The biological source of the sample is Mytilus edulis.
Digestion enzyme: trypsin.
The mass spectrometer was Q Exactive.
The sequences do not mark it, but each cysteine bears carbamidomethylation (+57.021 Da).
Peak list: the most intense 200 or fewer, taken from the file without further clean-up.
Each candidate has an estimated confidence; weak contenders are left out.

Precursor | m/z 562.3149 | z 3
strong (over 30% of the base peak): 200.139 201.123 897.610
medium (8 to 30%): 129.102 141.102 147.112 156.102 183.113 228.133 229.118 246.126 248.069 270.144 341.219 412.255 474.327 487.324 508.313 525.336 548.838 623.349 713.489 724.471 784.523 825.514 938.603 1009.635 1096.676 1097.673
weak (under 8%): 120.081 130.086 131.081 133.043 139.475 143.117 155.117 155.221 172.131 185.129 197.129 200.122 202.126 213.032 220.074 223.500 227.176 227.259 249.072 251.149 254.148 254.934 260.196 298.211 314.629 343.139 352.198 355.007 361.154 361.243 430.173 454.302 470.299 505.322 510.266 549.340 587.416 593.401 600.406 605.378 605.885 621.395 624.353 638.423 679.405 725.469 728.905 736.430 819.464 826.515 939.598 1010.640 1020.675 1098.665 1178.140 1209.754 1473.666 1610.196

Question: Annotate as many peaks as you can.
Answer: y1-H2O (129.102), y1-NH3 (130.086), Imm-C(cam) (133.043), y1 (147.112), a2 (201.123), a2 iso1 (202.126), b2 (229.118), y2 (260.196), internal-ISC-H2O (343.139), internal-LTH (352.198), internal-ISC (361.154), y3 (361.243), y4 (474.327), y9++ (505.322), y10++ (548.838), y10++ iso1 (549.340), y5 (587.416), y11++ (605.378), y11++ iso1 (605.885), y6 (724.471), y6 iso1 (725.469), y13++ (728.905), y7 (825.514), y7 iso1 (826.515), y8 (938.603), y8 iso1 (939.598), y9 (1009.635), y9 iso1 (1010.640), y10 (1096.676), y10 iso1 (1097.673), y11 (1209.754)

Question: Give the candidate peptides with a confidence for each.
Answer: DISCLSALTHLLTLK
Probability: 0.99
Could also be: -

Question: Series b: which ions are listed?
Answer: b2.

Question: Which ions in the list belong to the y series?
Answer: y1, y2, y3, y4, y5, y6, y7, y8, y9, y10, y11 and y13.

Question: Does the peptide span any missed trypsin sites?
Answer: It has none.